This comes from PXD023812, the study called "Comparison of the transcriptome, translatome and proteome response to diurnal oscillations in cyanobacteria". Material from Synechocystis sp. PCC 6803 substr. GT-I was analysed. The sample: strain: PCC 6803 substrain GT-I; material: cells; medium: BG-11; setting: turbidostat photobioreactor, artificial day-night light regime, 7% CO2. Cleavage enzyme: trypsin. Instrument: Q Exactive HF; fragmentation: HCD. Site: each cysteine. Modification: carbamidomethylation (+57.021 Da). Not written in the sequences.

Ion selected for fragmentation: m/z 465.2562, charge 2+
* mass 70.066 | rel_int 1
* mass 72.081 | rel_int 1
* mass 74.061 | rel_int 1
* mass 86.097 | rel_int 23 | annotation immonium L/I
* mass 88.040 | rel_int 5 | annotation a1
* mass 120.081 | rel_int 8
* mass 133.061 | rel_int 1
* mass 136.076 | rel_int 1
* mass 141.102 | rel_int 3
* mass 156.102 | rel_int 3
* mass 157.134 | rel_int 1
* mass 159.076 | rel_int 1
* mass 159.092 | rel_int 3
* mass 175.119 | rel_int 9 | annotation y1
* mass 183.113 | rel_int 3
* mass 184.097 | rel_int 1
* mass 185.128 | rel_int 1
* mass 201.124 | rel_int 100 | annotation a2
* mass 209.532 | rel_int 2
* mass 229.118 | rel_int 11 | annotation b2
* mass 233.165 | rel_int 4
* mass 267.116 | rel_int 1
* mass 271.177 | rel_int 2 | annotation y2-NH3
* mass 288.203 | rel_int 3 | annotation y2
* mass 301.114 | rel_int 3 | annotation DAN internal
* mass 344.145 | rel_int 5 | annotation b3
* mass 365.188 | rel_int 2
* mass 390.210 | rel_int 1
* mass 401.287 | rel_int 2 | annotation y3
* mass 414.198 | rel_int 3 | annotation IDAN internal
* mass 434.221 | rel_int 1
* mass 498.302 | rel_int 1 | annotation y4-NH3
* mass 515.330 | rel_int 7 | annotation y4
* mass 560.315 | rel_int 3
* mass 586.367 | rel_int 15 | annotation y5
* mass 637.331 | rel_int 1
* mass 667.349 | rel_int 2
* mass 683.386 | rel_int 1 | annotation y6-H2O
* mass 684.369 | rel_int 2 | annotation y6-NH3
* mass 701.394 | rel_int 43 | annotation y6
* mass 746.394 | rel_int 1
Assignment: DIDANLIR
Certainty: very high, 99%
Molecular formula: C39H68N12O14
Mass error: +0.1 ppm
Intensity explained: 82%
Cleavages seen: 6 of 7
Source protein: Uracil phosphoribosyltransferase (upp, P72753)
Precursor neutral mass: 928.498 Da
Order not fixed by the main ion series: D1-I2